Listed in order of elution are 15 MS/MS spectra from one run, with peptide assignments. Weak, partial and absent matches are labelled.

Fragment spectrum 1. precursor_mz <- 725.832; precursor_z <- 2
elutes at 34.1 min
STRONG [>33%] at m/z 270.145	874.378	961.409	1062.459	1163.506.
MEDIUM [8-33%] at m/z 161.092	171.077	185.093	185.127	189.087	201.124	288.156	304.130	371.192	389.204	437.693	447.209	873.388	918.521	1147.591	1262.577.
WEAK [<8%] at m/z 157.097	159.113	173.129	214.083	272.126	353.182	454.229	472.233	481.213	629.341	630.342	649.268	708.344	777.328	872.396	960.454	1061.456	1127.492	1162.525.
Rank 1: TSVTTSPQSDMMR[+10.0083] (0.99)
Modifications: a heavy SILAC label on R13
Calculated mass: 1449.6467 Da
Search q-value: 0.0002
Precursor neutral mass: 1449.649 Da
Explained peaks:
int SP-28	157.097
a2	161.092
b2-18	171.077
int VT-28	173.129
int SP	185.093
y1	185.127
b2	189.087
int VT	201.124
b3-18	270.145
b3	288.156
b4-18	371.192
b4	389.204
y7^2+	437.693
y3	447.209
y8^2+	481.213
y5	649.268
y6	777.328
b9-17	872.396
y7	874.378
y8	961.409
y9	1062.459
y10	1163.506
y11	1262.577

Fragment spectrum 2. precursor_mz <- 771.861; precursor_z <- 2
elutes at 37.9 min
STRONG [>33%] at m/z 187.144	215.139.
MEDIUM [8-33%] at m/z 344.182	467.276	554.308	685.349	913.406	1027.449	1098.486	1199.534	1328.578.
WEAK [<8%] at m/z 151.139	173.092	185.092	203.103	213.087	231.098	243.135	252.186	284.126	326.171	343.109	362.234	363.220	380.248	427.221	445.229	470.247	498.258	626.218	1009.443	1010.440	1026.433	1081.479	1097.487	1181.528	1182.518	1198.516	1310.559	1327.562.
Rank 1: TLETANC[+125.0477]MSSQTK[+4.0251] (0.90)
Precursor neutral mass: 1541.707 Da
Explained peaks:
y1	151.139
int TA	173.092
a2	187.144
int ET-28	203.103
int ET-18	213.087
b2	215.139
int ET	231.098
int LE	243.135
y2	252.186
b3-18	326.171
int NC[+125.0477]	343.109
b3	344.182
y3-18	362.234
y3-17	363.220
y3	380.248
b4-18	427.221
b4	445.229
y4	467.276
b5-18	498.258
y5	554.308
y6	685.349
y7	913.406
y8-18	1009.443
y8-18 isotope	1010.440
y8	1027.449
y9	1098.486
y10-18	1181.528
y10-17	1182.518
y10	1199.534
y11-18	1310.559
y11	1328.578

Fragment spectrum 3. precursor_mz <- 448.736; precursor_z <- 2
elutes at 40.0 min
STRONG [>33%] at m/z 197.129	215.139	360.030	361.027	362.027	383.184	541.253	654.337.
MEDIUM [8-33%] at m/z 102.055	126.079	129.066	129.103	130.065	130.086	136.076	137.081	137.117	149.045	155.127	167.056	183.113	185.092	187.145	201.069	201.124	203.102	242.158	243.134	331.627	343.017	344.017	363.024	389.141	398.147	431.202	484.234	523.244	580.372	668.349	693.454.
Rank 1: EILGTC[+125.0477]K[+8.0142] (0.70) or ELIGTC[+125.0477]K[+8.0142] (0.15)
The sequence fits with Ile and with Leu.
Precursor neutral mass: 895.457 Da
Explained peaks, taking the likeliest candidate:
a1	102.055
y1-18	137.117
y1	155.127
a2	215.139
b2	243.134
y2	383.184
y3	484.234
y4-18	523.244
y4	541.253
y5	654.337

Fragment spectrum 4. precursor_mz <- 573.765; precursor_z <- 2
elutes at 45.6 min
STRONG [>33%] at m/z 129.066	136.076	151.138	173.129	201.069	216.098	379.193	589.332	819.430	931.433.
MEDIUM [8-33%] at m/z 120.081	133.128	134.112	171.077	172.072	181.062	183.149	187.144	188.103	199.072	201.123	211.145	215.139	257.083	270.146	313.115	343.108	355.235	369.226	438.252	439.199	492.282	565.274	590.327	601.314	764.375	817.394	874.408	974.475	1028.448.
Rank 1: TNGGC[+125.0477]PIC[+125.0477]K[+4.0251] (0.90)
Precursor neutral mass: 1145.515 Da
Explained peaks:
y1-18	133.128
y1-17	134.112
y1	151.138
int NG	172.072
int PI-28	183.149
a2	188.103
b2-17	199.072
int PI	211.145
b2	216.098
b4-17	313.115
int GGC[+125.0477]	343.108
y2	379.193
int C[+125.0477]PI	439.199
y3	492.282
y4	589.332
y5	817.394
y6	874.408
y7	931.433
y8-17	1028.448

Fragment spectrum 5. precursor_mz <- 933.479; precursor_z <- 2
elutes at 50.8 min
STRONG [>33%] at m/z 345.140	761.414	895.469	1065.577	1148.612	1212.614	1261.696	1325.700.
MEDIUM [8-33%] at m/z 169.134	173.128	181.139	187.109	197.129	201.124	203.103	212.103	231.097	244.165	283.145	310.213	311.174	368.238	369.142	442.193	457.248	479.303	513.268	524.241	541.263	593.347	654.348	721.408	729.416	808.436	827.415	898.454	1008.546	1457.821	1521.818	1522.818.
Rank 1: TENPVIM[+15.9949]GLSSQNGQLR[+6.0201] (0.99)
Modifications: oxidation on M7 and a heavy SILAC label on R17
Calculated mass: 1864.9408 Da
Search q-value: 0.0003
Precursor neutral mass: 1864.943 Da
Explained peaks:
int PV-28	169.134
int LS-28	173.128
y1	181.139
int PV	197.129
int LS	201.124
a2	203.103
int NP	212.103
b2	231.097
int PVI	310.213
int NPV	311.174
b3	345.140
b4	442.193
int PVIM[+15.9949]	457.248
y4	479.303
a5	513.268
b5-17	524.241
b5	541.263
y5	593.347
b6	654.348
y6	721.408
y14-64^2+	729.416
y14^2+	761.414
y7	808.436
y8	895.469
y9	1008.546
y10	1065.577
y11-64	1148.612
y11	1212.614
y12-64	1261.696
y12	1325.700
y14-64	1457.821
y14	1521.818
y14 isotope	1522.818

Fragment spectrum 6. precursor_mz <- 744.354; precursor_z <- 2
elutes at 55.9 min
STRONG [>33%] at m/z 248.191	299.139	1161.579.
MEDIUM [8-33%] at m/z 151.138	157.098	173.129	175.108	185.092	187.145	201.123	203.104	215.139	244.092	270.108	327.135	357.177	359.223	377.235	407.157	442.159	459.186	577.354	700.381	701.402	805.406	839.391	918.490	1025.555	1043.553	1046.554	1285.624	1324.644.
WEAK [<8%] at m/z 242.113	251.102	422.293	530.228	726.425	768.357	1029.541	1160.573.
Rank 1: YYDQIC[+125.0477]SIEPK[+4.0251] (0.90)
Precursor neutral mass: 1486.693 Da
Explained peaks:
y1	151.138
int SI-28	173.129
int SI	201.123
int DQ	244.092
y2	248.191
a2	299.139
b2	327.135
int DQI	357.177
y3-18	359.223
y3	377.235
int YDQ	407.157
b3	442.159
y5	577.354
y6	805.406
y7	918.490
y8	1046.554
y9	1161.579
y10	1324.644

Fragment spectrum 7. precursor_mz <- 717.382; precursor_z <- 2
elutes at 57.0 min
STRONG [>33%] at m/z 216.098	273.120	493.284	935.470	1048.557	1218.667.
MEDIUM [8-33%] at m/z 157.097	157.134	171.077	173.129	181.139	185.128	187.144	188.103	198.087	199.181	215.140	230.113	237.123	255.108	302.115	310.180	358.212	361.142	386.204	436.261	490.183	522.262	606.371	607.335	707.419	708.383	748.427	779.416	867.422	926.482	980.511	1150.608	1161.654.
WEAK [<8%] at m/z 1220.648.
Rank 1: NTGIIC[+125.0477]TIGPASR[+6.0201] (0.90)
Precursor neutral mass: 1432.749 Da
Explained peaks:
y1	181.139
int TI-28	187.144
a2	188.103
b2-18	198.087
int TI	215.140
b2	216.098
b3-18	255.108
b3	273.120
a4	358.212
b4	386.204
y4	436.261
y5	493.284
y6	606.371
y7	707.419
y8	935.470
y9	1048.557
y11	1218.667

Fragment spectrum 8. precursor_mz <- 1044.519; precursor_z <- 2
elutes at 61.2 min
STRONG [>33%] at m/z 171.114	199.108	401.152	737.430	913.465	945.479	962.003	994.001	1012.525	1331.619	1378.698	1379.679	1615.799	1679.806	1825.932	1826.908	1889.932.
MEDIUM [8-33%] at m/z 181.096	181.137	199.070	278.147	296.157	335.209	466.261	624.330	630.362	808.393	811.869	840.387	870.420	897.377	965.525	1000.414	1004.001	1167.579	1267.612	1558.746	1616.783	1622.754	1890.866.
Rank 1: TPPLGPM[+15.9949]PNSDIDLSNLER[+6.0201] (0.98)
Modifications: oxidation on M7 and a heavy SILAC label on R19
Calculated mass: 2087.0300 Da
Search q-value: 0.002
Precursor neutral mass: 2087.023 Da
Explained peaks:
a2	171.114
b2-18	181.096
y1	181.137
b2	199.108
b3-18	278.147
b3	296.157
b5	466.261
y5	624.330
y6	737.430
y15^2+	840.387
y17-64^2+	913.465
y17^2+	945.479
y8	965.525
y18^2+	994.001
y10	1167.579
y12	1378.698
y15-64	1615.799
y14	1622.754
y15	1679.806
y17-64	1825.932
y17	1889.932
b18-17	1890.866

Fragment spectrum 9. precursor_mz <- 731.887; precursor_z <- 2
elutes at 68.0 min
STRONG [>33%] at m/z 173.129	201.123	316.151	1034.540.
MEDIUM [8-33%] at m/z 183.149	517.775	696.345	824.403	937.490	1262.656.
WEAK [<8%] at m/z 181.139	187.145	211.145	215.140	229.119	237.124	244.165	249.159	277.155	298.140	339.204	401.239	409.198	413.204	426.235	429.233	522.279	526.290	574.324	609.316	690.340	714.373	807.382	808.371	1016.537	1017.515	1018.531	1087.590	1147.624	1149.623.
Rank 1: SIDLPIQSSLC[+125.0477]R[+6.0201] (0.90)
Precursor neutral mass: 1461.759 Da
Explained peaks:
a2	173.129
y1	181.139
int LP-28	183.149
b2	201.123
int LP	211.145
int ID	229.119
b3-18	298.140
b3	316.151
int PIQ	339.204
a4	401.239
y2	409.198
int PIQS	426.235
b4	429.233
y8^2+	517.775
y3	522.279
b5	526.290
y4	609.316
y5	696.345
y6-17	807.382
y6	824.403
y7	937.490
y8-18	1016.537
y8-17	1017.515
y8	1034.540
y9	1147.624
y10	1262.656

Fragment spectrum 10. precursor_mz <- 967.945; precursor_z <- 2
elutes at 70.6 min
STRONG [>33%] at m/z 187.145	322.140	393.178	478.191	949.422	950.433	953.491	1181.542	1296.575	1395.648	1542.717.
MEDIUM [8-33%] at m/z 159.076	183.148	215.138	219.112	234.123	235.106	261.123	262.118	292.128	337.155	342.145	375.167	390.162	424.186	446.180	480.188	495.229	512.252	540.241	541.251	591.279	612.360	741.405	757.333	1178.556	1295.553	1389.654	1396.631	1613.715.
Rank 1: TGYAFVDC[+125.0477]PDESWALK[+8.0142] (0.90)
Precursor neutral mass: 1933.875 Da
Explained peaks:
b2	159.076
int AF	219.112
int YA	235.106
int GYA	292.128
b3	322.140
b4-18	375.167
b4	393.178
a5	512.252
b5	540.241
y9^2+	591.279
y5	612.360
y6	741.405
y8	953.491
y9	1181.542
y10	1296.575
y11	1395.648
y12	1542.717
y13	1613.715

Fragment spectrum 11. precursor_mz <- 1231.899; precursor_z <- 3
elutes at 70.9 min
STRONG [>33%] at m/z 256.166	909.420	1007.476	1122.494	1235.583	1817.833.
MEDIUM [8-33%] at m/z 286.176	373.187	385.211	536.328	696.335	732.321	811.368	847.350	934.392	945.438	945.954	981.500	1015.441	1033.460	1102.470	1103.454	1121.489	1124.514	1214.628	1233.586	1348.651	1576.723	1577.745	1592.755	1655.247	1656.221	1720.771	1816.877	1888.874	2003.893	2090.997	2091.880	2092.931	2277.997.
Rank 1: AALEPFQTEEDSVSVSDAPGSC[+125.0477]IIDC[+125.0477]NENTR[+10.0083]K[+8.0142] (0.90)
Precursor neutral mass: 3692.675 Da
Explained peaks:
b3	256.166
int VSV	286.176
int PFQ	373.187
b4	385.211
y4	536.328
int PFQTEE	732.321
y14^2+	909.420
y7	1007.476
y8	1122.494
y9	1235.583
y10	1348.651
y11	1576.723
y28^2+	1655.247
y13	1720.771
y14	1817.833
y15	1888.874
y16	2003.893

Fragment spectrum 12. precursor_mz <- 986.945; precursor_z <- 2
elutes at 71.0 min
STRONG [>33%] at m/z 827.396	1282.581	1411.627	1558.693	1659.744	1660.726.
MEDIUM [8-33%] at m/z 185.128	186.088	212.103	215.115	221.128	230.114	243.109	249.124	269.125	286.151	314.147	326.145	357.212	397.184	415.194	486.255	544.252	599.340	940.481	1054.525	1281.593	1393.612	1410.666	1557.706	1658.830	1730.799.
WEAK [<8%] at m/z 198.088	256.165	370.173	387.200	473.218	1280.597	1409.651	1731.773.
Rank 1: GGAGATFEC[+125.0477]NIC[+125.0477]LETAR[+10.0083] (0.90)
Precursor neutral mass: 1971.875 Da
Explained peaks:
y1	185.128
b3	186.088
int GAT-18	212.103
a4	215.115
int TF-28	221.128
int GAT	230.114
b4	243.109
int TF	249.124
y2	256.165
a5	286.151
b5	314.147
y3	357.212
a6	387.200
b6-18	397.184
b6	415.194
y4	486.255
b7-18	544.252
y5	599.340
y6	827.396
y7	940.481
y8	1054.525
y9	1282.581
y10-18	1393.612
y10	1411.627
y11	1558.693
y12	1659.744

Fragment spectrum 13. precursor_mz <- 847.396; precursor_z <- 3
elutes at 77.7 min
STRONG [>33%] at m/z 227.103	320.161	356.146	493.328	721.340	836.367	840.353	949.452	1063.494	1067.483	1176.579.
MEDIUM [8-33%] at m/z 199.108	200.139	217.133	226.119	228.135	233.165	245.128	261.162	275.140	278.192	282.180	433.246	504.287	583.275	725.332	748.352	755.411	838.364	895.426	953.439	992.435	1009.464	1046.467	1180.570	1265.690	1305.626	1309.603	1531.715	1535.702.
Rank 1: TAFLAEDFNPEEINLDC[+125.0477]TNPR[+6.0201] (0.90)
Precursor neutral mass: 2539.166 Da
Explained peaks:
int PE-28	199.108
int IN-28	200.139
int PE	227.103
int IN	228.135
y2-17	261.162
y2	278.192
b3	320.161
int PEE	356.146
b4	433.246
b5	504.287
int PEEIN	583.275
y5	721.340
b7	748.352
y6	836.367
b8	895.426
y7	949.452
b9-17	992.435
b9	1009.464
y8-17	1046.467
y8	1063.494
y9	1176.579
y10	1305.626
y12	1531.715

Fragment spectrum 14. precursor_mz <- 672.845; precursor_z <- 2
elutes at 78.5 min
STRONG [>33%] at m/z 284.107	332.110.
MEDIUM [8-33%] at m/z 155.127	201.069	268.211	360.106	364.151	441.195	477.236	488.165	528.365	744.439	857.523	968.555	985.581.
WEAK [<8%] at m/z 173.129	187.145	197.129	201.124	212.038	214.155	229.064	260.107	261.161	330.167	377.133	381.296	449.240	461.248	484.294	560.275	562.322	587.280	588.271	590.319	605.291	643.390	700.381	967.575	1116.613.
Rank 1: C[+125.0477]MQLTDFILK[+8.0142] (0.90)
Precursor neutral mass: 1343.675 Da
Explained peaks:
y1	155.127
a1	201.069
int MQ	260.107
int FI	261.161
y2	268.211
int LTD	330.167
a2	332.110
b2	360.106
int TDF	364.151
y3	381.296
int LTDF	477.236
y8-18^2+	484.294
b3	488.165
y4	528.365
y5	643.390
y6	744.439
y7	857.523
y8-18	967.575
y8-17	968.555
y8	985.581
y9	1116.613

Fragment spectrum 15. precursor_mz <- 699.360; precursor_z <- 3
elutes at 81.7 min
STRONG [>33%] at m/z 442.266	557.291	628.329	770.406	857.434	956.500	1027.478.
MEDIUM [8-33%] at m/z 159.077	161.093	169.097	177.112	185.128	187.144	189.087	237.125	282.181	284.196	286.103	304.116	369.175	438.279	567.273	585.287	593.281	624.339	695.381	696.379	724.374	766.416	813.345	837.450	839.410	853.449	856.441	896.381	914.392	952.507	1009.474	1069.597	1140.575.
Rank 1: TSDPALC[+125.0477]TLIVSAAADSAVR[+10.0083] (0.90)
Precursor neutral mass: 2095.058 Da
Explained peaks:
int SA	159.077
a2	161.093
int PA	169.097
y1	185.128
b2	189.087
int PAL	282.181
y2	284.196
b3-18	286.103
b3	304.116
y4	442.266
y5	557.291
b6-18	567.273
b6	585.287
y6	628.329
int PALC[+125.0477]TL	724.374
y8	770.406
b7	813.345
y9	857.434
b8-18	896.381
b8	914.392
y10	956.500
b9-18	1009.474
b9	1027.478
y11	1069.597
b10	1140.575

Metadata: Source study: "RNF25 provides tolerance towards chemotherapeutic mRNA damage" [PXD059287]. This one is from Homo sapiens. enzyme=trypsin. MS2 spectra: HCD, acquired on Q Exactive Plus.